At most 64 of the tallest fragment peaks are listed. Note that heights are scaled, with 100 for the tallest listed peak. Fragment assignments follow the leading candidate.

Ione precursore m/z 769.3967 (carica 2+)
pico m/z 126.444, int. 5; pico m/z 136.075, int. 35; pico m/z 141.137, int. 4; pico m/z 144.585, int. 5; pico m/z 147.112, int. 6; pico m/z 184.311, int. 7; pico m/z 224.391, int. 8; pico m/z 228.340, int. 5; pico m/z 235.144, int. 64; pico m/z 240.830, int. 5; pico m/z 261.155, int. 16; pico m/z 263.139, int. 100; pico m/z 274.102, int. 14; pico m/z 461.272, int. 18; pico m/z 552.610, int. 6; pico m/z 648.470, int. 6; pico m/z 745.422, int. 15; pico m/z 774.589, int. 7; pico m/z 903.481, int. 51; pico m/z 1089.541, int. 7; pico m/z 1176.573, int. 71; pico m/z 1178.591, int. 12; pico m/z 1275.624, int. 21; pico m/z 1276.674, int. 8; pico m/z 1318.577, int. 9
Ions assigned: 147.112 y1 +K | 261.155 y2 +N | 461.272 y4 +TV | 745.422 y7 +GNI | 903.481 y9 +GT | 1089.541 y10 +E[Carbamidomethyl] | 1176.573 y11 +S | 263.139 b2 +VY | 1178.591 b11 | 235.144 a2 | 274.102 internal SE[Carbamidomethyl] | 136.075 imm(Y)
Possible peptides:
#1 VYVSE[Carbamidomethyl]GTGNITVNK | 75%
Observed mass: 1536.779 Da

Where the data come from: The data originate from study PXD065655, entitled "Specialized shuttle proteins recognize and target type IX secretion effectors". Taxon: Flavobacterium johnsoniae. Conditions of this sample: strain: CJ1827 (streptomycin-resistant derivative of ATCC 17061); material: cell lysate; medium: Casitone Yeast Extract (CYE); extract: anti-GFP co-immunoprecipitation after DSSO cross-linking. Digestion of the proteins employed trypsin. Spectrometer: Q Exactive Plus. Multiply charged fragments may be listed at their singly charged m/z, since the data were charge-deconvoluted.